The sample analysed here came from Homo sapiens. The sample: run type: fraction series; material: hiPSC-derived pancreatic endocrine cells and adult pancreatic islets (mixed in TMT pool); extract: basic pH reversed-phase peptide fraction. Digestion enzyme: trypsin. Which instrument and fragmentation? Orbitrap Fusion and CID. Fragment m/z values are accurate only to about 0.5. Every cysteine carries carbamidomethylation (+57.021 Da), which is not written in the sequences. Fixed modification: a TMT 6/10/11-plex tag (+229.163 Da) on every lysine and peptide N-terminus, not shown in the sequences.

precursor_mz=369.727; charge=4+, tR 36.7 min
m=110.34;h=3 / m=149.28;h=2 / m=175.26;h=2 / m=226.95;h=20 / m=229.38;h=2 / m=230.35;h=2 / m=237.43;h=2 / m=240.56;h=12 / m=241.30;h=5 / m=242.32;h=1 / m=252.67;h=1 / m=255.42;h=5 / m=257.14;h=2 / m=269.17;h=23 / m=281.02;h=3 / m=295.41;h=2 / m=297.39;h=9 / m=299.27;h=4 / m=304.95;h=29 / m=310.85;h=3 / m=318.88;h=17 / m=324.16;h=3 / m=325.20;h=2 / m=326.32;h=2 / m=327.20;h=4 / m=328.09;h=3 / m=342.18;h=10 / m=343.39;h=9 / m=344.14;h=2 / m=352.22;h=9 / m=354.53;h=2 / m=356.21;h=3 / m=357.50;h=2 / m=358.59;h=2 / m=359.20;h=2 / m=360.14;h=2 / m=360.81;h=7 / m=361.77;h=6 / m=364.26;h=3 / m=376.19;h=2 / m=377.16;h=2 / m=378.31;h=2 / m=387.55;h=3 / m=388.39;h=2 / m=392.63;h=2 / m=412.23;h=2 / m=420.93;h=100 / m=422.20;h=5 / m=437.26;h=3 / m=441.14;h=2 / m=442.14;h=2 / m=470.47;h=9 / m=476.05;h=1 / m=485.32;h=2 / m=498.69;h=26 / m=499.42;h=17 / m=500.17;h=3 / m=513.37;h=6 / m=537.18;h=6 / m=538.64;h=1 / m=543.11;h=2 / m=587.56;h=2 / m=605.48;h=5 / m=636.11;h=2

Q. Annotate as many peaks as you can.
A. 175.26 -> y1, 240.56 -> b2++, 269.17 -> b3++, 297.39 -> b6+++, 318.88 -> b4++, 420.93 -> y7++, 470.47 -> y8++, 498.69 -> y9++

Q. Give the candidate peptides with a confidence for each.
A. LHGVPRPLAMR
Posterior probability: 98%
Alternatives: n/a

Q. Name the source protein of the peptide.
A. Transcription factor GATA-4 (GATA4, P43694), residues 301 to 311.